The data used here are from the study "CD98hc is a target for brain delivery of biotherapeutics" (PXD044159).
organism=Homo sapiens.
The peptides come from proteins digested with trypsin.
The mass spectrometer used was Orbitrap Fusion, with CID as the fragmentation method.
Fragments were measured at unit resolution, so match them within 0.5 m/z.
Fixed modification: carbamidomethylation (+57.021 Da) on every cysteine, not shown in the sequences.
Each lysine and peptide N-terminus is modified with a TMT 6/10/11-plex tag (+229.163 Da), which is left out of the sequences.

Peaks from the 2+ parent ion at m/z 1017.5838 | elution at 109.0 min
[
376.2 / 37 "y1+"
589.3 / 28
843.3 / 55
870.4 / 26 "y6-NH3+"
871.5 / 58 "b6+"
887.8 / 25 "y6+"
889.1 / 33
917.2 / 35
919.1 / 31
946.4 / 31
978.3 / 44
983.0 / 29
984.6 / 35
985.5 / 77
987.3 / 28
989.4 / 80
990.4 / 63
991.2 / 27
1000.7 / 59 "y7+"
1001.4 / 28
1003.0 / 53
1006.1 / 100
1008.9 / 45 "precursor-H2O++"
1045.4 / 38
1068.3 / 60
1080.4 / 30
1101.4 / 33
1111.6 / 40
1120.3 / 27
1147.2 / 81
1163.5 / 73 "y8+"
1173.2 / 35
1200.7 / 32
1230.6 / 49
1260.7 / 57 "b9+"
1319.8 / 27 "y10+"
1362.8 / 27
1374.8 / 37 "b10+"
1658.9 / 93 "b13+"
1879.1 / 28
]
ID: EIENGVYLINGQVK, probability 99%
Mods: only the fixed ones | Monoisotopic mass: 2033.1563 Da | Cleavages seen: 7 of 13 | Source protein: Protein odr-4 homolog (ODR4, Q5SWX8) | Protein's organism: Homo sapiens | Neutral mass: 2033.153 Da